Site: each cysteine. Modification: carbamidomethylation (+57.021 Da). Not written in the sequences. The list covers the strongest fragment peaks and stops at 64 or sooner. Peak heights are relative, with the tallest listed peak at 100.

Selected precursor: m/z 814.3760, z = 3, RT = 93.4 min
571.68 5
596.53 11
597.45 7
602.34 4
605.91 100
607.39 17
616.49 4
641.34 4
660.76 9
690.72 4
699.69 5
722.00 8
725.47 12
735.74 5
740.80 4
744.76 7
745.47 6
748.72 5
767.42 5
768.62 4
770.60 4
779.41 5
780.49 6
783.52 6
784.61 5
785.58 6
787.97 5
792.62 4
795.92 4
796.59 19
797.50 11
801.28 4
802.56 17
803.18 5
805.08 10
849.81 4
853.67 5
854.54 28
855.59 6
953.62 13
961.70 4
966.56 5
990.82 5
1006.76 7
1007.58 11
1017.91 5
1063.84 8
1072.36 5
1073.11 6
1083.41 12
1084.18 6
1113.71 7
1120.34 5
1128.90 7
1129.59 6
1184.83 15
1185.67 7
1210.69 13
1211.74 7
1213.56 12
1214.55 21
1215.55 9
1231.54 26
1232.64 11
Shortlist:
#1 QFMGSHLEDDAPCVEENAIIR(+10) (confidence 99%)
Mods: a heavy SILAC label on R21
Formula: C96[13C]6H159N25[15N]4O36S2
Calculated monoisotopic mass: 2440.1027 Da
Precursor mass error: +1.4 ppm
Explained intensity: 49%
Neutral mass: 2440.106 Da
Peak identities:
y5 596.53
y10++ 605.91
b11-H2O++ 607.39
y6 725.47
y7 854.54
y7 isotope 855.59
y8 953.62
y19++ 1083.41
y9 1113.71
y10 1210.69
y10 isotope 1211.74
b11-H2O 1213.56
b11-NH3 1214.55
b11-NH3 isotope 1215.55
b11 1231.54
b11 isotope 1232.64

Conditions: Sampled organism(s): Staphylococcus aureus subsp. aureus str. Newman. Protein cleavage by trypsin. Fragmented by CID. MS2 resolution: low (0.5 m/z tolerance).